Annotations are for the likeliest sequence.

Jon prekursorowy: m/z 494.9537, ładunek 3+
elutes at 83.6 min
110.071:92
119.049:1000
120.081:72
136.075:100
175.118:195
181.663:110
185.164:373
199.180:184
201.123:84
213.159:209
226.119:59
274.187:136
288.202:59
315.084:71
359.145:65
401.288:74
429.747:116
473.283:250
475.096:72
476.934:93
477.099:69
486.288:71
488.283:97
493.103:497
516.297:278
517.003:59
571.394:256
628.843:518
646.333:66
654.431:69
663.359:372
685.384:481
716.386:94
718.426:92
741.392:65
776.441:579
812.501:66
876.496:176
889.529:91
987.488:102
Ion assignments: 175.118 y1, 199.180 a2, 288.202 y2, 516.297 y4, 628.843 y11^2, 685.384 y12^2, 987.488 y9
Top hit: ILLRPSGTEPMIR (high)
Molecular formula: C65H115N19O18S
Calculated monoisotopic mass: 1481.8388 Da
Precursor error: +0.3 ppm
Share of listed intensity explained: 24%
Cleavages seen: 6 of 12
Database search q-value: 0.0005
Protein: Phosphoglucosamine mutase (glmM, P9WN41)
Protein's organism: Mycobacterium tuberculosis
Measured neutral mass: 1481.839 Da

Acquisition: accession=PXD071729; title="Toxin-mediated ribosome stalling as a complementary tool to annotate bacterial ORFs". The sample was obtained from Mycobacterium tuberculosis H37Rv. Protease used: trypsin. Instrument of acquisition: Orbitrap Eclipse.